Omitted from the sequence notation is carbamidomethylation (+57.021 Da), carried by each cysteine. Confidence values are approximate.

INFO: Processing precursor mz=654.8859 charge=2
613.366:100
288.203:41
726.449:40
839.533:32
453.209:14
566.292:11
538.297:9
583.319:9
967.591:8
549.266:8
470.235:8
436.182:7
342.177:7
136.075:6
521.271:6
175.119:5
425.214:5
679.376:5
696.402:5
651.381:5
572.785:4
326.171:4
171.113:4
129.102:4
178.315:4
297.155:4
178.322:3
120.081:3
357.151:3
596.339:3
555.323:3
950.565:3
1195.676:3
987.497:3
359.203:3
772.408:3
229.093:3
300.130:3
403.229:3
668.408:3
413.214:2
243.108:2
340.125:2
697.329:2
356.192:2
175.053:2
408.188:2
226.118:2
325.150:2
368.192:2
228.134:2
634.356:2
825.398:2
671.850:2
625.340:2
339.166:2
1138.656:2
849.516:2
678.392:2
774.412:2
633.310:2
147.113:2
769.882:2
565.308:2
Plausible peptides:
1. LGGNQLIPLDIR 99%
Modifications: none; Chemical formula: C58H101N17O17; Precursor mass error: +0.8 ppm; Matched intensity: 76%; Bonds covered: 10 of 11; Residues whose order the peaks leave open: P8-L9
Assigned peaks: y1 (175.119); y2 (288.203); y3 (403.229); y5 (613.366); y6 (726.449); y7 (839.533); y8 (967.591); y10 (1138.656); y11 (1195.676); b2 (171.113); b3 (228.134); b4 (342.177); b5 (470.235); b6 (583.319); b7 (696.402); y5-NH3 (596.339); y8-NH3 (950.565); b4-NH3 (325.150); b5-NH3 (453.209); b6-H2O (565.308); b6-NH3 (566.292); b7-H2O (678.392); b7-NH3 (679.376); a6 (555.323); a7 (668.408); GGN internal (229.093); NQ internal (243.108); GNQ internal (300.130); PLD internal (326.171); NQL internal (356.192); GGNQ internal (357.151); GNQL internal (413.214)

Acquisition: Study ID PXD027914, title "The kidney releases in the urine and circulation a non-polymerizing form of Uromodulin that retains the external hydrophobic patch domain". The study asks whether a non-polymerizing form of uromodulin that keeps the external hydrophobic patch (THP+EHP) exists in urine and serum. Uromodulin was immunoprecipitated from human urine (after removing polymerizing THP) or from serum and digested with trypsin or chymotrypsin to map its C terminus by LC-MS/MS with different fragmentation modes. Conditions of this sample: organism: Homo sapiens; method: Orbitrap Fusion Lumos, trypsin digest, EThcD. Proteolysis was carried out with trypsin. Fragmented using HCD.